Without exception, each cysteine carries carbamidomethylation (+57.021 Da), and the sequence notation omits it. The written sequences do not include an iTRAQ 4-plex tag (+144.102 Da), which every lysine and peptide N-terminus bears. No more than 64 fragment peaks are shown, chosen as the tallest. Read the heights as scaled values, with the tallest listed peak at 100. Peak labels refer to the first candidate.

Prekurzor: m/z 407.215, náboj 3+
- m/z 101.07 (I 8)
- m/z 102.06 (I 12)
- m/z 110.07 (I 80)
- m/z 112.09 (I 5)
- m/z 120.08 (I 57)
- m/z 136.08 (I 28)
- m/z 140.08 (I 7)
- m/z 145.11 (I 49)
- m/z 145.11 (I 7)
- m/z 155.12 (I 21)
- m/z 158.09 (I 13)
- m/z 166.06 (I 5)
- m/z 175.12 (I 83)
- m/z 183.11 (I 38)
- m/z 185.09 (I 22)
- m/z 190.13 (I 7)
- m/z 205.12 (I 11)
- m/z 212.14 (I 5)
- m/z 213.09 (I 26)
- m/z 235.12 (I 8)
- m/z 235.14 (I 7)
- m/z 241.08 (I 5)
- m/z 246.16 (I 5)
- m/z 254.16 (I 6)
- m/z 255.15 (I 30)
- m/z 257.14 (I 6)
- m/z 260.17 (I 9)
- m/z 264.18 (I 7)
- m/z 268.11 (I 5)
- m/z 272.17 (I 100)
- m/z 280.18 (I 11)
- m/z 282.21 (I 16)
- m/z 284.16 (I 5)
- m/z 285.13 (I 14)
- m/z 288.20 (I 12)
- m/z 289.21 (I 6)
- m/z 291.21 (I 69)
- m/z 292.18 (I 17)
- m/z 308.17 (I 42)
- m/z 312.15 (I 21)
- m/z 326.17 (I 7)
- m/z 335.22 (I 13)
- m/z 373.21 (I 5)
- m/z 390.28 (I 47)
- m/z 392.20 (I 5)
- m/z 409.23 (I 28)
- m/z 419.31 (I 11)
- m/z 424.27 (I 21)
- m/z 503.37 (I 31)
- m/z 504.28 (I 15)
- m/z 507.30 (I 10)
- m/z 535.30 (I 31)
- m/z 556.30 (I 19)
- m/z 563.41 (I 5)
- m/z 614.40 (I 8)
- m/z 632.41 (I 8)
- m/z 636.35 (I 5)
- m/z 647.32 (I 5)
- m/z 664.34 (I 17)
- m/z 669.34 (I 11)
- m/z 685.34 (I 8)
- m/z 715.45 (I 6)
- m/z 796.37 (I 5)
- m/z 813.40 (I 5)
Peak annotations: y1 175.12, y2 272.17, y3 409.23, y3(2+) 205.12, y4 556.30, y5 685.34, y6 813.40, b1 308.17, b3 535.30, b4 664.34, y1-NH3 158.09, y2-H2O 254.16, y2-NH3 255.15, y3-NH3 392.20, y6-NH3 796.37, b4-NH3 647.32, a1 280.18, a3 507.30, a4 636.35, internal-HP 235.12, internal-FH-CO 257.14, internal-FH 285.13, imm(Q) 101.07, imm(E) 102.06, imm(H) 110.07, imm(R-NH3) 112.09, imm(F) 120.08, imm(Y) 136.08, intact tag 145.11
ID: YVQEFHPR
How sure: very high
Modified residues: only the fixed ones
Calculated monoisotopic mass: 1218.6267 Da
Taxon: Mus musculus
Residues whose order the peaks leave open: none

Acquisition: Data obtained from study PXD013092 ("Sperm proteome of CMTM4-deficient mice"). Sample organism: Mus musculus. Sample details: material: sperm; itraq mix: Cmtm4 knockout and wild type. Proteins were cut into peptides with trypsin. The instrument in this experiment was Q Exactive.